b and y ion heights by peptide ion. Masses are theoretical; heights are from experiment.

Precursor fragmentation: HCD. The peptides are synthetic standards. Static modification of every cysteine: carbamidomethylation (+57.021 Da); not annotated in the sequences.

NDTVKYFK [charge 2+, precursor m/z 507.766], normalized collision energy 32
147.113 81 y(1)
230.077 89 b(2)
293.173 1 y(4)++
294.181 58 y(2)
331.125 28 b(3)
342.708 4 y(5)++
393.231 40 y(6)++
430.193 10 b(4)
450.745 67 y(7)++
457.245 100 y(3)
558.288 4 b(5)
585.340 78 y(4)
684.408 65 y(5)
721.352 20 b(6)
785.456 97 y(6)
868.420 11 b(7)
900.483 38 y(7)

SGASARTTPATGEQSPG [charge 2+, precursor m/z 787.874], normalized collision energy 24
173.092 100 y(2)
216.098 4 b(3)
260.124 36 y(3)
374.167 2 b(5)
388.183 6 y(4)
530.268 4 b(6)
574.247 4 y(6)
594.286 10 b(13)++
631.316 4 b(7)
658.315 26 b(14)++
675.294 5 y(7)
701.831 94 b(15)++
732.363 34 b(8)
750.358 5 b(16)++
843.384 18 y(9)
900.453 17 b(10)
1001.501 18 b(11)
1058.522 6 b(12)
1187.565 21 b(13)
1315.624 36 b(14)
1402.656 77 b(15)

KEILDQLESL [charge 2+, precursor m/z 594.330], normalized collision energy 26
132.102 29 y(1)
219.134 100 y(2)
258.145 3 b(2)
348.177 9 y(3)
364.203 6 b(6)++
371.229 14 b(3)
420.745 6 b(7)++
461.261 4 y(4)
484.313 20 b(4)
485.266 7 b(8)++
528.782 11 b(9)++
589.319 3 y(5)
599.340 14 b(5)
704.346 3 y(6)
727.398 34 b(6)
817.430 3 y(7)
840.483 44 b(7)
969.525 89 b(8)
1056.557 27 b(9)

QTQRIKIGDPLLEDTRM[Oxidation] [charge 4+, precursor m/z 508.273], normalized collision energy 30
166.053 5 y(1)
230.114 7 b(2)
322.154 7 y(2)
347.533 3 b(9)+++
379.884 15 b(10)+++
390.681 15 y(6)++
423.202 48 y(3)
463.283 8 b(8)++
498.288 8 b(13)+++
514.273 5 b(4)
520.796 48 b(9)++
538.229 58 y(4)
569.322 50 b(10)++
570.312 10 b(15)+++
625.864 100 b(11)++
627.357 18 b(5)
667.272 100 y(5)
682.406 8 b(12)++
755.452 3 b(6)
780.356 55 y(6)
868.536 2 b(7)
925.558 2 b(8)
1040.585 7 b(9)

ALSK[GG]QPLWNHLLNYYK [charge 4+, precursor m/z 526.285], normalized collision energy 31
147.113 14 y(1)
185.128 28 b(2)
257.653 2 b(4)++
272.160 2 b(3)
310.176 13 y(2)
321.682 4 b(5)++
370.208 1 b(6)++
473.239 5 y(3)
475.758 12 y(7)++
487.594 18 y(11)+++
514.298 5 b(4)
532.780 9 y(8)++
576.812 2 b(9)++
587.282 18 y(4)
610.993 3 y(13)+++
625.819 45 y(9)++
640.004 24 y(14)+++
642.357 10 b(5)
677.699 2 y(15)+++
682.362 23 y(10)++
700.366 23 y(5)
730.888 100 y(11)++
739.410 2 b(6)
794.917 5 y(12)++
813.451 13 y(6)
815.447 2 b(13)++
950.509 11 y(7)
1064.552 7 y(8)
1152.616 2 b(9)
1250.632 4 y(9)

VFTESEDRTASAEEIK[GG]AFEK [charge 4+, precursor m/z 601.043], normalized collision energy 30
147.113 27 y(1)
247.144 52 b(2)
276.155 12 y(2)
348.192 6 b(3)
368.703 11 y(5)++
423.224 22 y(3)
425.245 18 y(6)++
489.766 3 y(7)++
494.261 49 y(4)
554.288 4 y(8)++
633.322 3 y(10)++
642.313 6 y(16)+++
685.327 8 y(17)+++
693.309 4 b(6)
719.010 34 y(18)+++
736.399 76 y(5)
797.415 6 y(13)++
833.384 4 b(15)++
849.483 35 y(6)
854.929 10 y(14)++
919.450 11 y(15)++
954.453 20 b(16)++
962.966 100 y(16)++
964.437 17 b(8)
978.525 22 y(7)
1027.487 35 y(17)++
1078.011 9 y(18)++
1107.568 13 y(8)
1265.637 4 y(10)

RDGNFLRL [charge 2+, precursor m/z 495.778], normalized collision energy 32
132.102 17 y(1)
272.135 26 b(2)
288.203 10 y(2)
295.638 3 b(5)++
329.157 6 b(3)
401.287 4 y(3)
430.230 62 b(7)++
443.200 40 b(4)
590.268 100 b(5)
703.352 68 b(6)
719.420 63 y(6)
834.447 41 y(7)

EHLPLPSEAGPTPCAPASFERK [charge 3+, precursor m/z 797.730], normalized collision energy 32
147.113 2 y(1)
267.109 100 b(2)
303.214 10 y(2)
380.193 98 b(3)
417.727 12 y(7)++
432.257 4 y(3)
453.246 3 y(8)++
477.246 3 b(4)
487.751 3 b(9)++
579.325 6 y(4)
581.787 45 y(10)++
590.330 21 b(5)
666.357 14 y(5)
680.838 5 y(12)++
709.348 6 y(13)++
737.394 10 y(6)
744.867 5 y(14)++
774.414 2 b(7)
809.388 4 y(15)++
834.447 98 y(7)
901.431 54 y(17)++
903.457 9 b(8)
905.484 30 y(8)
957.973 4 y(18)++
974.494 11 b(9)
1006.499 26 y(19)++
1031.516 23 b(10)
1063.041 8 y(20)++
1065.515 19 y(9)
1162.567 95 y(10)
1229.616 9 b(12)
1263.615 8 y(11)
1360.668 19 y(12)
1417.689 19 y(13)
1488.726 10 y(14)
1704.801 4 y(16)
1801.854 5 y(17)

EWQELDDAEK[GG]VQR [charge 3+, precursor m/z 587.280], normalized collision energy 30
175.119 57 y(1)
303.178 94 y(2)
316.129 8 b(2)
322.696 17 y(4)++
387.217 9 y(5)++
402.246 100 y(3)
422.735 30 y(6)++
480.249 35 y(7)++
537.762 55 y(8)++
573.230 10 b(4)
594.304 56 y(9)++
644.384 91 y(4)
658.826 46 y(10)++
686.314 12 b(5)
722.855 19 y(11)++
773.426 93 y(5)
844.464 63 y(6)
959.490 46 y(7)
1074.517 67 y(8)
1187.601 29 y(9)

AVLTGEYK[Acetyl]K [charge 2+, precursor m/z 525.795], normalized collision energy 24
147.113 8 y(1)
171.113 95 b(2)
284.197 33 b(3)
317.218 6 y(2)
384.200 6 y(6)++
385.245 20 b(4)
440.742 83 y(7)++
442.266 1 b(5)
480.282 11 y(3)
490.277 4 y(8)++
571.309 1 b(6)
609.324 7 y(4)
666.346 76 y(5)
734.372 2 b(7)
767.393 100 y(6)
880.477 96 y(7)
904.477 2 b(8)
979.546 1 y(8)